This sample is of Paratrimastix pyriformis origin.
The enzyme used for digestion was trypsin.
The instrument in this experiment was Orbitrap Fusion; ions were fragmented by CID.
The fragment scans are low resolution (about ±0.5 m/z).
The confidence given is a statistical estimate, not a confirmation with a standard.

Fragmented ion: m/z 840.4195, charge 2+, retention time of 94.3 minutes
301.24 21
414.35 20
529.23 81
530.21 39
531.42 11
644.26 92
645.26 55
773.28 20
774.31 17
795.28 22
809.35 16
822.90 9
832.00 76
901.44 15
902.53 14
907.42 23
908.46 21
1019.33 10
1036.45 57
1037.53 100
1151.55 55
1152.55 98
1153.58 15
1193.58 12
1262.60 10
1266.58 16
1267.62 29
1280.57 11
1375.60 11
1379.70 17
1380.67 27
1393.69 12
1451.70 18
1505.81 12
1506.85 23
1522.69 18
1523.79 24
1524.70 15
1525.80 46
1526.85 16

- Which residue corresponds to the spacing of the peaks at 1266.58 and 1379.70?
  The spacing of 113.12 matches leucine or isoleucine (L/I), whose residue mass is 113.08.

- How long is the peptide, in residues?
  Its length is 12 residues.

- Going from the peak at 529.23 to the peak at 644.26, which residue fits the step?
  The observed gap, 115.03, agrees with the residue mass of aspartate (D), 115.03.

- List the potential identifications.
  1. (+229.16)-ALDDEQC(+57.02)MSIIR | secure, 99%

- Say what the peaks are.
  301.24 = b1; 414.35 = b2; 529.23 = b3; 644.26 = b4; 773.28 = b5; 901.44 = b6; 907.42 = y7; 1036.45 = y8; 1151.55 = y9; 1262.60 = b9-17; 1266.58 = y10; 1375.60 = b10-17; 1379.70 = y11; 1505.81 = b11

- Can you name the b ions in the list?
  b1, b2, b3, b4, b5, b6 and b11.

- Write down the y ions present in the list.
  y7, y8, y9, y10 and y11.

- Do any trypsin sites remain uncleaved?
  No missed sites.

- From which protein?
  Trehalase (PAPYR_6111, A0ABQ8UFV5), residues 887 to 898.